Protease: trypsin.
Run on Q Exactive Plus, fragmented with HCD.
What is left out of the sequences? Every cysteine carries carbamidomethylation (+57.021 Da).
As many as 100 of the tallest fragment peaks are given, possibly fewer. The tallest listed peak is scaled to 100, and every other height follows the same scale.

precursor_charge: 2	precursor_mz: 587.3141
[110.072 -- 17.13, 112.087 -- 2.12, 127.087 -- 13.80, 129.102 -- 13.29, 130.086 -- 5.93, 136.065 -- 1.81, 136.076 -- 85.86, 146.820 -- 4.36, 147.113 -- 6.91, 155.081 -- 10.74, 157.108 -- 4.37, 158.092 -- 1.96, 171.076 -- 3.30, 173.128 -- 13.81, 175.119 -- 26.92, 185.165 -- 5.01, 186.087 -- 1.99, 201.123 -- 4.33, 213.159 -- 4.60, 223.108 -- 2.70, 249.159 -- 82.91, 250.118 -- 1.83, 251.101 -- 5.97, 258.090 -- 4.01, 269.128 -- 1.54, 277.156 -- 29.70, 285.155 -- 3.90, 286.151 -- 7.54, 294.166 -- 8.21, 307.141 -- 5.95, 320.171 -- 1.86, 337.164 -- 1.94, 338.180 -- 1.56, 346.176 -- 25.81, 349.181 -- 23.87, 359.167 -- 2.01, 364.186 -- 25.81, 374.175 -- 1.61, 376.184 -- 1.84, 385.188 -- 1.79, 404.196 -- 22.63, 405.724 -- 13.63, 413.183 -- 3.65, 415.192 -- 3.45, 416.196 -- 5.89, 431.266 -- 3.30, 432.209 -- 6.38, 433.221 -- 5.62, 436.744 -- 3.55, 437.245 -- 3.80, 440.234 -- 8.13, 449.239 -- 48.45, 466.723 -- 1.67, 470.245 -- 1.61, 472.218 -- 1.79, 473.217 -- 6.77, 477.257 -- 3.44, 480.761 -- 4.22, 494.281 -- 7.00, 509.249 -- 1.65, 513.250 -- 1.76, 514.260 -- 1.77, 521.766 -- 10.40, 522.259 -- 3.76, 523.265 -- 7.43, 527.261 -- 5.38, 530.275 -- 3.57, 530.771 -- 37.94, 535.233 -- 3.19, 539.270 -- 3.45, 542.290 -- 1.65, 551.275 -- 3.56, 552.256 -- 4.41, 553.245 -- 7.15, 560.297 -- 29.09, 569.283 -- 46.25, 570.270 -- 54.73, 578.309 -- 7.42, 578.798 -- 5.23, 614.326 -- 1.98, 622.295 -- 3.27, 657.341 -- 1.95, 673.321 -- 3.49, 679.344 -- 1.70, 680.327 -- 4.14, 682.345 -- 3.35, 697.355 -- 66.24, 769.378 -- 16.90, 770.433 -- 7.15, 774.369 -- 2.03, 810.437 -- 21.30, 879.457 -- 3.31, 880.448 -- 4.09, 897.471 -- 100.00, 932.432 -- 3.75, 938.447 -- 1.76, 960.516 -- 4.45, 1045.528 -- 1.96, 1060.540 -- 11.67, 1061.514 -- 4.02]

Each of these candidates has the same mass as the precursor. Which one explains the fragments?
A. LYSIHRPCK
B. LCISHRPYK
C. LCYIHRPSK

Which one? A, LYSIHRPCK. b and y ions matched: 17 for A, 4 for B and 4 for C.

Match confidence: 0.99
Identified fragments: immonium H at 110.072, immonium R-NH3 at 112.087, y1-H2O at 129.102, y1-NH3 at 130.086, immonium Y at 136.076, y1 at 147.113, internal SI-CO at 173.128, internal SI at 201.123, internal YS-CO at 223.108, a2 at 249.159, internal YS at 251.101, internal PC at 258.090, b2 at 277.156, internal HR at 294.166, y2 at 307.141, internal SIH-H2O at 320.171, internal SIH at 338.180, b3-H2O at 346.176, y5^2+ at 349.181, b3 at 364.186, y3 at 404.196, y6^2+ at 405.724, y7-H2O^2+ at 440.234, y7^2+ at 449.239, internal SIHR at 494.281, b8^2+ at 514.260, y8-H2O^2+ at 521.766, y8-NH3^2+ at 522.259, y8^2+ at 530.771, y4 at 560.297, p-H2O^2+ at 578.309, p-NH3^2+ at 578.798, b5 at 614.326, y5-NH3 at 680.327, y5 at 697.355, b6 at 770.433, y6 at 810.437, y7-H2O at 879.457, y7-NH3 at 880.448, y7 at 897.471, y8 at 1060.540